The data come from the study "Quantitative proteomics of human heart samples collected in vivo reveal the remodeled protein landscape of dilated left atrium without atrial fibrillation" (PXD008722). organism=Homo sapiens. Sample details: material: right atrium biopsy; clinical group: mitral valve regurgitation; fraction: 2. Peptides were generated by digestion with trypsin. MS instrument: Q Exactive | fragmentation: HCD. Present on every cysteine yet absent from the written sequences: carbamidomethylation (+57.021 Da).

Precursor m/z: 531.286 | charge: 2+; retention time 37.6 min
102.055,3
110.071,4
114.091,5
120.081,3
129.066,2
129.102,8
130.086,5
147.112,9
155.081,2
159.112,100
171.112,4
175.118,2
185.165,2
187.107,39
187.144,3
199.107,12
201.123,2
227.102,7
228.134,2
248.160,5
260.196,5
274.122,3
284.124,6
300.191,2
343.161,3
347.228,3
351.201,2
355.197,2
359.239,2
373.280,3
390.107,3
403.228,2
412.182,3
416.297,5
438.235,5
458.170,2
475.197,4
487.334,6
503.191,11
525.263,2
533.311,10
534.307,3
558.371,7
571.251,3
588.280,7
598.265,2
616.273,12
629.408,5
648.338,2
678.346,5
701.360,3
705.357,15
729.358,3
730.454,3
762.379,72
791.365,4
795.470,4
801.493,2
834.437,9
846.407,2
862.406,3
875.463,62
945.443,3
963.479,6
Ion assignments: 147.112 y1 +K | 260.196 y2 +L | 373.280 y3 +L | 533.311 y4 +C | 648.338 y5 +D | 705.357 y6 +G | 762.379 y7 +G | 875.463 y8 +L | 438.235 y8(2+) | 187.107 b2 +SV | 300.191 b3 +L | 129.102 y1-H2O | 130.086 y1-NH3 | 159.112 a2 | 171.112 int. LG | 228.134 int. LGG | 274.122 int. CL | 343.161 int. LGGD | 390.107 int. GGDC
Candidates, best first: {"SVLGGDCLLK": "high, 99%"}
Calculated mass: 1060.5587 Da | Explained intensity: 65% | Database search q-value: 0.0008 | Protein: Tyrosine-protein kinase CSK (CSK, P41240) | Protein's organism: Homo sapiens | Neutral mass: 1060.557 Da